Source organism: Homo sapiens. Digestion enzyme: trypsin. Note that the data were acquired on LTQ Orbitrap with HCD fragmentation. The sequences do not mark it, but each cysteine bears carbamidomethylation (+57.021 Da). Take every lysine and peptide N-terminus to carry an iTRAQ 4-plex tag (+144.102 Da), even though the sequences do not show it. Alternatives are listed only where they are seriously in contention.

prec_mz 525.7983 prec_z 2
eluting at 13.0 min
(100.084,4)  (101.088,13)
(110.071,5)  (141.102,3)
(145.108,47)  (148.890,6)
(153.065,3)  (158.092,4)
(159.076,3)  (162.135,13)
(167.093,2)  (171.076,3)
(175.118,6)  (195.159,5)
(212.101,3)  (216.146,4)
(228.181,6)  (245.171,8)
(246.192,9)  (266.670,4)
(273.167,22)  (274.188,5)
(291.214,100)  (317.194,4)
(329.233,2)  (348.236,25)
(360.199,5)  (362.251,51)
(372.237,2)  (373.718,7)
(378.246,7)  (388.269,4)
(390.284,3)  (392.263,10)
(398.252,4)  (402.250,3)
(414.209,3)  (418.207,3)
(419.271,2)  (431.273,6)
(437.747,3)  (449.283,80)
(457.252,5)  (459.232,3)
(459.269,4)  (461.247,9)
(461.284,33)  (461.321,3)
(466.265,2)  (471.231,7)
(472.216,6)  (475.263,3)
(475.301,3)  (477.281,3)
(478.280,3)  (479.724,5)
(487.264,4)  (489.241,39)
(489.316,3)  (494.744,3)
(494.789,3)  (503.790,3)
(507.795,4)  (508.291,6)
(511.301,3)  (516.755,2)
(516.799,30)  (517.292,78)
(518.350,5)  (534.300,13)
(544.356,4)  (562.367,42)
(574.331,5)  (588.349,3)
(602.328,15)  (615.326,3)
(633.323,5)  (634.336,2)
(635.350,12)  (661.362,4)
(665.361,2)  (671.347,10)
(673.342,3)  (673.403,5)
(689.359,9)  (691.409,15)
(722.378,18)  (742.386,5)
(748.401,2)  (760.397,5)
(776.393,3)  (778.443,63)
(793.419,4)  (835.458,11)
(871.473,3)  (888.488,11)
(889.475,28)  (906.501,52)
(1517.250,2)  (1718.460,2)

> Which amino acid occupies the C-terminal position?
K (lysine).

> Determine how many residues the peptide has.
Peptide length = 7 residues.

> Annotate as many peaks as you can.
[(291.21, "y1 +K"), (362.25, "y2 +A"), (449.28, "y3 +S"), (562.37, "y4 +L"), (691.41, "y5 +E"), (778.44, "y6 +S"), (273.17, "b1 +Q"), (360.20, "b2 +S"), (489.24, "b3 +E"), (602.33, "b4 +L"), (689.36, "b5 +S"), (760.40, "b6 +A"), (274.19, "y1-NH3"), (431.27, "y3-H2O"), (544.36, "y4-H2O"), (673.40, "y5-H2O"), (471.23, "b3-H2O"), (472.22, "b3-NH3"), (671.35, "b5-H2O"), (742.39, "b6-H2O"), (245.17, "a1"), (461.25, "a3"), (574.33, "a4"), (661.36, "a5"), (516.80, "prec-H2O²⁺"), (517.29, "prec-NH3²⁺"), (159.08, "int(SA)"), (145.11, "whole tag")]

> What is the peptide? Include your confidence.
#1 QSELSAK [0.90]

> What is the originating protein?
Apolipoprotein C-I (APOC1, P02654), residues 57 to 63.